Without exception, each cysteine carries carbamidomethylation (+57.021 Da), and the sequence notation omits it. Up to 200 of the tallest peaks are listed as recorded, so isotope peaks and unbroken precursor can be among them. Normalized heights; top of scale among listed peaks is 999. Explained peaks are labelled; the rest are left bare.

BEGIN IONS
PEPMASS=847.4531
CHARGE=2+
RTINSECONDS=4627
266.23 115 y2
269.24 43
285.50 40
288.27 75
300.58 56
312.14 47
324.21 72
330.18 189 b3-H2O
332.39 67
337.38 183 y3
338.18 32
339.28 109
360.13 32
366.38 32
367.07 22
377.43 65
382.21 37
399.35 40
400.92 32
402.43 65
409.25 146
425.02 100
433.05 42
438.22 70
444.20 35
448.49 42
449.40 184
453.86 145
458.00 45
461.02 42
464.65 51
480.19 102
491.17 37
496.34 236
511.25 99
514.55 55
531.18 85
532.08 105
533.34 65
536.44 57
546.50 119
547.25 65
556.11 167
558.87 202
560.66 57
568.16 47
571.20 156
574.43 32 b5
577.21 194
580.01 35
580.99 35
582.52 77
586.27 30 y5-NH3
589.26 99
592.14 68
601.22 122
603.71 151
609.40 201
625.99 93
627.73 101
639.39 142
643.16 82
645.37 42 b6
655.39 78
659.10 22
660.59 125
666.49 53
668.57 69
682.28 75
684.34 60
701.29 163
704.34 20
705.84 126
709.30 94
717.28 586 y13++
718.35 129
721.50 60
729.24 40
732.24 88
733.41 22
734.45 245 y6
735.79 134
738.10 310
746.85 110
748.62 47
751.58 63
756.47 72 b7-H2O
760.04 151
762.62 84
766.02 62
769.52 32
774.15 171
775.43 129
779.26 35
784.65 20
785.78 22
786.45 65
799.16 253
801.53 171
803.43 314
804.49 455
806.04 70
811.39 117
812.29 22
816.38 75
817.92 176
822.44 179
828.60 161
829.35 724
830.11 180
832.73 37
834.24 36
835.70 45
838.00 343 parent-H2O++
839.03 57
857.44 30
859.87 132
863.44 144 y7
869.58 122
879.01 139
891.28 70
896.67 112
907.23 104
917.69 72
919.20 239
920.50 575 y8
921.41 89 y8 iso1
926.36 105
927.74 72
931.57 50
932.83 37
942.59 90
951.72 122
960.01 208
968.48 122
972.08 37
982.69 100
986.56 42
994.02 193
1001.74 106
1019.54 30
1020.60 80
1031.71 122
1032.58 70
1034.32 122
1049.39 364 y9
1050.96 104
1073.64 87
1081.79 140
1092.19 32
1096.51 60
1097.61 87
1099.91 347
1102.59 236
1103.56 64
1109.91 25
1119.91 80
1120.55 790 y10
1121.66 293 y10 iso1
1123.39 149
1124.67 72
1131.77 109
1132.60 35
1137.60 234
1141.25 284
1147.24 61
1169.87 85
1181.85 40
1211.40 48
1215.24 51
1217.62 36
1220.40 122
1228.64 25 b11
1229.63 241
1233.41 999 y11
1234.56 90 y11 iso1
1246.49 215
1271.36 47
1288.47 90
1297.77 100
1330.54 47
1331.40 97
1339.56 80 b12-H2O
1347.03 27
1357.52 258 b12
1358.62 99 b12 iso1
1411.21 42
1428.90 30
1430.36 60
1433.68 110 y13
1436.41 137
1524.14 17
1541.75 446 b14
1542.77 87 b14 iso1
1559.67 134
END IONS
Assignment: IFSIIAEGEMHEAIK[Label:13C(6)], probability 99%
Modifications: a heavy SILAC label on K15; Molecular formula: C70[13C]6H122N18O23S; Backbone bonds with an ion: 11 of 14; Species: Mus musculus

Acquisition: Source organism: Mus musculus. Experimental condition: strain: TtT/GF; material: cultured cells; silac mix: vehicle (light) and SB431542 TGFβ receptor I inhibitor (heavy); fraction: fraction 5. Proteins were subjected to digestion with trypsin. MS instrument: LTQ Orbitrap. MS2 resolution: low (0.5 m/z tolerance).